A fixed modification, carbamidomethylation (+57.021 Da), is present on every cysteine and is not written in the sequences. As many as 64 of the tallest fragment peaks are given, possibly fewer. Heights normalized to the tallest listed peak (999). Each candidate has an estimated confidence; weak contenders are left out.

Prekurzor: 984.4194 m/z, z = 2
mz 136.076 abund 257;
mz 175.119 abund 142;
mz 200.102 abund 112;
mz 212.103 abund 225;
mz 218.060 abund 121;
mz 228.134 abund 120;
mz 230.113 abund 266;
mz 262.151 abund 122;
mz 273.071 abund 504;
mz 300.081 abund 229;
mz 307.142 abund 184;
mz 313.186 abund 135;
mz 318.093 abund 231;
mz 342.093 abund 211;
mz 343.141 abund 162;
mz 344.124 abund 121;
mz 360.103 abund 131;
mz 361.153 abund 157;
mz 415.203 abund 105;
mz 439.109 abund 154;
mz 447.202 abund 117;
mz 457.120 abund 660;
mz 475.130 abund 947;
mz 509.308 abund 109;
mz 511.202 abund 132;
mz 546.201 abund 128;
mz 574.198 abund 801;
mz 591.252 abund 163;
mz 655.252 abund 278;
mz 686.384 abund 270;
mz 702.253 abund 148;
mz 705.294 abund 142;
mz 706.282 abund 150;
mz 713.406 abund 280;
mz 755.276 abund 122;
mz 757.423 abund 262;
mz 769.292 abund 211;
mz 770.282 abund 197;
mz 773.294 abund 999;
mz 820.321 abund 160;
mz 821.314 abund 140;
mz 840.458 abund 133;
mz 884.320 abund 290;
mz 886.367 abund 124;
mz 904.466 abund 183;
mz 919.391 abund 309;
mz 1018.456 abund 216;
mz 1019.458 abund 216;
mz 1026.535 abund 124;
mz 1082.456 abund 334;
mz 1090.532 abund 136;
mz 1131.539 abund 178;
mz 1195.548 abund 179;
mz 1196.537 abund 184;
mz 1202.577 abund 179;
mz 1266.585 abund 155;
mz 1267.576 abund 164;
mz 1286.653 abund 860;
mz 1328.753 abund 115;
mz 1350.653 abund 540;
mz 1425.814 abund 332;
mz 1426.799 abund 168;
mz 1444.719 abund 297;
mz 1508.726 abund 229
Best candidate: [+42.0106]-DDSDVQALVVDNGSGM[+15.9949]CK
Match confidence: 0.99
Other contenders: none in contention
Mods: acetylation on the N-terminus and oxidation on M16; Chemical formula: C77H126N22O34S2; Share of listed intensity explained: 57%; Bond coverage: 12 of 17; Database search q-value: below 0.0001; Precursor neutral mass: 1966.824 Da; Order not shown by the fragments: D1-D2, G13-S14, G15-M16, C17-K18
Peaks accounted for:
mz 136.076 abund 257 <unknown>;
mz 175.119 abund 142 <unknown>;
mz 200.102 abund 112 <int QA>;
mz 212.103 abund 225 <unknown>;
mz 218.060 abund 121 <unknown>;
mz 228.134 abund 120 <int VQ>;
mz 230.113 abund 266 <unknown>;
mz 262.151 abund 122 <unknown>;
mz 273.071 abund 504 <b_2>;
mz 300.081 abund 229 <int DSD-18>;
mz 307.142 abund 184 <y_2>;
mz 313.186 abund 135 <int QAL>;
mz 318.093 abund 231 <int DSD>;
mz 342.093 abund 211 <b_3-18>;
mz 343.141 abund 162 <unknown>;
mz 344.124 abund 121 <unknown>;
mz 360.103 abund 131 <b_3>;
mz 361.153 abund 157 <unknown>;
mz 415.203 abund 105 <unknown>;
mz 439.109 abund 154 <unknown>;
mz 447.202 abund 117 <y_4-64>;
mz 457.120 abund 660 <b_4-18>;
mz 475.130 abund 947 <b_4>;
mz 509.308 abund 109 <unknown>;
mz 511.202 abund 132 <y_4>;
mz 546.201 abund 128 <a_5>;
mz 574.198 abund 801 <b_5>;
mz 591.252 abund 163 <y_6-64>;
mz 655.252 abund 278 <y_6>;
mz 686.384 abund 270 <unknown>;
mz 702.253 abund 148 <b_6>;
mz 705.294 abund 142 <y_7-64>;
mz 706.282 abund 150 <unknown>;
mz 713.406 abund 280 <unknown>;
mz 755.276 abund 122 <b_7-18>;
mz 757.423 abund 262 <unknown>;
mz 769.292 abund 211 <y_7>;
mz 770.282 abund 197 <unknown>;
mz 773.294 abund 999 <b_7>;
mz 820.321 abund 160 <y_8-64>;
mz 821.314 abund 140 <unknown>;
mz 840.458 abund 133 <unknown>;
mz 884.320 abund 290 <y_8>;
mz 886.367 abund 124 <b_8>;
mz 904.466 abund 183 <unknown>;
mz 919.391 abund 309 <y_9-64>;
mz 1018.456 abund 216 <y_10-64>;
mz 1019.458 abund 216 <y_10-64 isotope>;
mz 1026.535 abund 124 <unknown>;
mz 1082.456 abund 334 <y_10>;
mz 1090.532 abund 136 <unknown>;
mz 1131.539 abund 178 <y_11-64>;
mz 1195.548 abund 179 <y_11>;
mz 1196.537 abund 184 <unknown>;
mz 1202.577 abund 179 <y_12-64>;
mz 1266.585 abund 155 <y_12>;
mz 1267.576 abund 164 <unknown>;
mz 1286.653 abund 860 <unknown>;
mz 1328.753 abund 115 <unknown>;
mz 1350.653 abund 540 <unknown>;
mz 1425.814 abund 332 <unknown>;
mz 1426.799 abund 168 <unknown>;
mz 1444.719 abund 297 <unknown>;
mz 1508.726 abund 229 <unknown>
Looks chimeric with: QTMVGTPYWM[+15.9949]APEVVSR (2+), giving 175.12 y_1 | 230.11 b_2 | 262.15 y_2 | 361.15 b_3 | 686.38 y_6 | 757.42 y_7 | 1090.53 y_9 | 1350.65 y_11 | 1508.73 y_13

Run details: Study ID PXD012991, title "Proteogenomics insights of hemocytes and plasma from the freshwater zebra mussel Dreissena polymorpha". Species: Dreissena polymorpha. Digestion enzyme: trypsin. Analysis was carried out on Q Exactive.